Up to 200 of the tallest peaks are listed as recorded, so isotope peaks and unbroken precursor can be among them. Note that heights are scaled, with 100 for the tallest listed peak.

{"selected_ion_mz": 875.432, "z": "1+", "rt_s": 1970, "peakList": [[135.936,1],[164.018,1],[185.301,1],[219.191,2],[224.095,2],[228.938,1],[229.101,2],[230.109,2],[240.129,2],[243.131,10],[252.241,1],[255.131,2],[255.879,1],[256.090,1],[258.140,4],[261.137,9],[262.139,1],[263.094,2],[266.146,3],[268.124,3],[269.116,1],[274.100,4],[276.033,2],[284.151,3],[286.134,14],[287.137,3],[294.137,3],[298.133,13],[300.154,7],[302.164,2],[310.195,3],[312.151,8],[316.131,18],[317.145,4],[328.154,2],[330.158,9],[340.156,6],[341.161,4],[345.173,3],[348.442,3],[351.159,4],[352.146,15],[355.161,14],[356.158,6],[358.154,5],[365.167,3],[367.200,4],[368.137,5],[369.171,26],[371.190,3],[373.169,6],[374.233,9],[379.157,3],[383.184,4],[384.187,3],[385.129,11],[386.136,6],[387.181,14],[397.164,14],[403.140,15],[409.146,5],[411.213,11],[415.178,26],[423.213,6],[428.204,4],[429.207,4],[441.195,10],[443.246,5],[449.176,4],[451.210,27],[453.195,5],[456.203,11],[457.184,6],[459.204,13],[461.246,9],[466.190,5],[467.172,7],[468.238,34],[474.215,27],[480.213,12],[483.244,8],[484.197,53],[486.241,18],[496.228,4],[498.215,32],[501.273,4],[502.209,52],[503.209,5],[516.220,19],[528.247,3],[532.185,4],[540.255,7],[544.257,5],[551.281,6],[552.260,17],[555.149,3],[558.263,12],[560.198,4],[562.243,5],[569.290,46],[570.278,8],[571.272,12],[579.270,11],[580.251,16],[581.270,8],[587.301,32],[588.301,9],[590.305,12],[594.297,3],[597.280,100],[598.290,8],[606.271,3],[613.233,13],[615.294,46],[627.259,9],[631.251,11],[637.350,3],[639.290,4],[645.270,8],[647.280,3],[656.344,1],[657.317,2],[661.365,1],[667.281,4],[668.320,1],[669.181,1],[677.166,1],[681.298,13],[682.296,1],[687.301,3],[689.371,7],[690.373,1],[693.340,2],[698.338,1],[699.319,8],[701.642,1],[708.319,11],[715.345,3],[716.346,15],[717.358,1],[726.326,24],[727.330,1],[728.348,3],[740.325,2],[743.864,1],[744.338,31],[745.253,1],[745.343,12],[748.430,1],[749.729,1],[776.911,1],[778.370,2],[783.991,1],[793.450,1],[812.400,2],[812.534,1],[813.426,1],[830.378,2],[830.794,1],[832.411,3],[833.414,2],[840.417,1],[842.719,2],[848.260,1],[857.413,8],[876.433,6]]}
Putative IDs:
* GEVESIEL: very likely
Formula: C37H62N8O16 | Explained intensity: 44% | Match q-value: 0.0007 | Neutral mass: 874.425 Da
Labelled peaks:
y2-18 243.13
a3 258.14
y2 261.14
y2 iso1 262.14
b3 286.13
b3 iso1 287.14
int. ESI-18 312.15
int. ESI 330.16
int. EVE 358.15
y3 374.23
a4 387.18
b4-18 397.16
b4 415.18
y4-18 443.25
int. ESIE 459.20
y4 461.25
a5 474.22
b5-18 484.20
b5 502.21
b5 iso1 503.21
a6 587.30
a6 iso1 588.30
y5 590.31
b6-18 597.28
b6-18 iso1 598.29
b6 615.29
y6 689.37
y6 iso1 690.37
a7 716.35
a7 iso1 717.36
b7-18 726.33
b7-18 iso1 727.33
b7 744.34
b7 iso1 745.34
parent-18 857.41

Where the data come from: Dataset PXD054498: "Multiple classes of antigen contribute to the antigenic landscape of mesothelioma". Organism: Homo sapiens. No protease was added before measurement. The experiment used Bruker Daltonics timsTOF series as its mass spectrometer.